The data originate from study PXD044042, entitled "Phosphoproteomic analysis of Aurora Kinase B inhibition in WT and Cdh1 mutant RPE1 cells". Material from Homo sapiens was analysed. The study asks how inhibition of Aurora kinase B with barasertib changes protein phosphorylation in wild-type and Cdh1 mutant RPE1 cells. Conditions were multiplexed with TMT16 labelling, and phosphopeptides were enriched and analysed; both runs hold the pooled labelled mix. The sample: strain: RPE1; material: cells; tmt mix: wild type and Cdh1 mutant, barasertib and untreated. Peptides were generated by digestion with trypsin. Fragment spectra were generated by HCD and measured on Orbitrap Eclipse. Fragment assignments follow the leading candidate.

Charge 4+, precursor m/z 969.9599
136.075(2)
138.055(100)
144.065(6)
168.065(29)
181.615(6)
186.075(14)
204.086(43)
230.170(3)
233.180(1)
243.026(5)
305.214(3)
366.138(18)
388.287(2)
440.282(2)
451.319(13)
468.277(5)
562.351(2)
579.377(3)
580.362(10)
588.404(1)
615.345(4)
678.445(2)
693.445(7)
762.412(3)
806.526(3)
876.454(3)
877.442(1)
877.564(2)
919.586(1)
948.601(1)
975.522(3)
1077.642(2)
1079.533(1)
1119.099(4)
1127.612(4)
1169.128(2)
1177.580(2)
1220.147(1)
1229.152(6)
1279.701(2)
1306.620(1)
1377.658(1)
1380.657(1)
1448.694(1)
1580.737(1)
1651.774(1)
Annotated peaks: {"imm. Y": 136.075, "HexNAc fragment": 138.055, "HexNAc fragment": 144.065, "HexNAc-2H2O": 168.065, "HexNAc-H2O": 186.075, "HexNAc": 204.086, "tag ion": 305.214, "HexHexNAc": 366.138, "a1": 440.282, "y1": 451.319, "b1": 468.277, "y2-H2O": 562.351, "y2": 580.362, "b2": 615.345, "y3": 693.445, "b3": 762.412, "y4": 806.526, "b4": 876.454, "y5": 877.564, "y6": 948.601, "b5": 975.522, "y7": 1077.642, "Y0²⁺": 1127.612, "b7": 1177.580, "Y1²⁺": 1229.152, "y9": 1279.701, "b8": 1306.620, "b9": 1377.658, "b10": 1448.694}
Peptide: [TMTpro]-YFFN[Glycan:HexNAc4Hex5]VSDEAALLEK[TMTpro]
Confidence in the match: 0.90
Matched intensity: 89%
Bonds covered: 12 of 13
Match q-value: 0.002
Taxon: Homo sapiens
Precursor neutral mass: 3875.810 Da
Order not fixed by the main ion series: S6-D7